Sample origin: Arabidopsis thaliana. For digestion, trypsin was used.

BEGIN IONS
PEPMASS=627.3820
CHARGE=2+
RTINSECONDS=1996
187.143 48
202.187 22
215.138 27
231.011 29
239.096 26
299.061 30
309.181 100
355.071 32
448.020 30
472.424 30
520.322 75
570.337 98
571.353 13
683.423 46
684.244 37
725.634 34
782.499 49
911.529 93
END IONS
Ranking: {"TIKEVLPAVQR": "99%"}
PTMs: none | Formula: C56H100N16O16 | Calculated monoisotopic mass: 1252.7503 Da | Mass error: -0.7 ppm | Share of listed intensity explained: 55% | Cleavages seen: 5 of 10 | Source protein: Prefoldin subunit 2 (PFD2, Q9LJ98) | Protein's organism: Arabidopsis thaliana | Precursor neutral mass: 1252.749 Da
Identified fragments: 570.337: y5 | 683.423: y6 +L | 782.499: y7 +V | 911.529: y8 +E | 520.322: y9(2+) +K | 215.138: b2 +TI | 571.353: b5 +KEV | 187.143: a2